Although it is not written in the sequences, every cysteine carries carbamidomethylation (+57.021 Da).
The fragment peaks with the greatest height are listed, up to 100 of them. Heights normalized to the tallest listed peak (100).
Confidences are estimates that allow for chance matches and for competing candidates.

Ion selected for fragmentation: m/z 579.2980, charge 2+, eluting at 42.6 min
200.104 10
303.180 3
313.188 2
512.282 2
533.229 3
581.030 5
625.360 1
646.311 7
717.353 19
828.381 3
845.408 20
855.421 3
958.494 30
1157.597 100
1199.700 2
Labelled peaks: y2 303.180, y4 533.229, y5 646.311, y6 717.353, y7 845.408, y8 958.494, b2 200.104, b3 313.188, b5 512.282, b6 625.360, b8 855.421, y7-NH3 828.381, p 1157.597
First choice: AQLQALDDQR
Reliability: 0.99
Molecular formula: C47H80N16O18 | Calculated mass: 1156.5836 Da | Error: -1.9 ppm | Share of listed intensity explained: 97% | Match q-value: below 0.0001

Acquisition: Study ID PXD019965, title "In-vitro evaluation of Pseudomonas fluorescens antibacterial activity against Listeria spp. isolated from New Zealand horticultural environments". This one is from Pseudomonas fluorescens. The sample: material: cells; medium: BHI broth; time: 24 h growth; extract: whole-cell lysate, tryptic digest. Digestion protease: trypsin. Measured on TripleTOF 6600.